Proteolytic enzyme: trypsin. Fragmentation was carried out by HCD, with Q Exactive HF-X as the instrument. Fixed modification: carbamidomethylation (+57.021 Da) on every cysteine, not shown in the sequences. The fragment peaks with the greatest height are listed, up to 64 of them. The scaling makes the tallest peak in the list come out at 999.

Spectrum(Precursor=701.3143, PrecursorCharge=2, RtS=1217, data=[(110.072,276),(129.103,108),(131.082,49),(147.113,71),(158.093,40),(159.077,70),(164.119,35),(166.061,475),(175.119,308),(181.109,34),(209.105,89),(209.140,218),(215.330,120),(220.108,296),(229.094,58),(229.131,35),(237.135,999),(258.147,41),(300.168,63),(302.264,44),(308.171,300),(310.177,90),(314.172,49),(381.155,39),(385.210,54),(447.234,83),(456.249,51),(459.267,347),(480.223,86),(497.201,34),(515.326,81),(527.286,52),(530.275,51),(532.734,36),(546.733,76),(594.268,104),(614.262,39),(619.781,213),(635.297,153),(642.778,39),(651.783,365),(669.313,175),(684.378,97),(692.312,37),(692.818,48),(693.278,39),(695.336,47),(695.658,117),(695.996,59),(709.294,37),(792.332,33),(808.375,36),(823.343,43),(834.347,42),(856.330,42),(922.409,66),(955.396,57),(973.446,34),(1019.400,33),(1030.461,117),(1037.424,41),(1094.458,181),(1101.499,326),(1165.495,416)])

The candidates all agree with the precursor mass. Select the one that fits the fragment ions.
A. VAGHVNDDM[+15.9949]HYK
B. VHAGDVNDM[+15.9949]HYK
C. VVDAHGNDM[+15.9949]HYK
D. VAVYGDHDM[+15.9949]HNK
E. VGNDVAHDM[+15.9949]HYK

Candidate B.

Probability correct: 99%
Matched peaks: y1 +K 147.11 | y2 +Y 310.18 | y3 +H 447.23 | y4 +M[+15.9949] 594.27 | y5 +D 709.29 | y6 +N 823.34 | y7 +V 922.41 | y8 +D 1037.42 | y9 +G 1094.46 | y10 +A 1165.50 | y11^2 +H 651.78 | b2 +VH 237.14 | b3 +A 308.17 | b5 +GD 480.22 | b9 955.40 | b10^2 +H 546.73 | y1-H2O 129.10 | y4-CH4SO 530.28 | y9-CH4SO 1030.46 | y10-CH4SO 1101.50 | y11-CH4SO^2 619.78 | y11-H2O^2 642.78 | a2 209.14 | p-CH4SO^2 669.31 | p-H2O^2 692.31 | internal HA-CO 181.11 | internal HA 209.11 | internal HAGD 381.16 | Imm-H 110.07 | p-H2O^2 iso1 692.82